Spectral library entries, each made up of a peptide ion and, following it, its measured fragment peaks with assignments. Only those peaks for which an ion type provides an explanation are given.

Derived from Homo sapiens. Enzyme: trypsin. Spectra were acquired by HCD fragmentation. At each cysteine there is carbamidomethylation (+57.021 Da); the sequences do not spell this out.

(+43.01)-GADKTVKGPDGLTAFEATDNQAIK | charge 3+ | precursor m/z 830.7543
860.450 / 999 "y(8)"; 989.486 / 923 "y(9)"; 1136.552 / 740 "y(10)"; 771.389 / 664 "y(7)-H2O"; 789.412 / 653 "y(7)"; 1207.590 / 536 "y(11)"
573.335 / 446 "y(5)"; 615.309 / 376 "b(6)"; 597.298 / 344 "b(6)-H2O"; 1308.639 / 288 "y(12)"; 688.362 / 273 "y(6)"; 971.471 / 272 "y(9)-H2O"
270.108 / 266 "internal GPD"; 498.231 / 248 "b(5)-H2O"; 516.242 / 226 "b(5)"; 772.379 / 220 "y(7)-NH3"; 260.196 / 202 "y(2)"; 172.071 / 193 "b(2)"
1461.722 / 169 "y(14)-NH3"; 331.234 / 114 "y(3)"
ID confidence: very strong, 99%

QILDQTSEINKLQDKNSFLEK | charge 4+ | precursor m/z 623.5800
129.102 / 999 "y(1)-H2O"; 120.081 / 455 "imm. F"; 147.113 / 316 "y(1)"; 130.086 / 266 "y(1)-NH3"; 101.071 / 260 "a(1)"; 214.155 / 206 "a(2)"
452.246 / 183 "b(4)-H2O"; 242.150 / 166 "b(2)"; 258.144 / 164 "y(2)-H2O"; 737.381 / 158 "y(6)"; 980.507 / 148 "y(8)"; 102.055 / 147 "imm. E"
896.976 / 145 "y(15)++"; 732.389 / 141 "y(12)++"; 224.140 / 116 "b(2)-H2O"; 865.474 / 114 "y(7)"; 580.311 / 110 "b(5)-H2O"; 788.936 / 93 "y(13)++"
1108.568 / 91 "y(9)"; 276.156 / 84 "y(2)"
ID confidence: very strong, 99%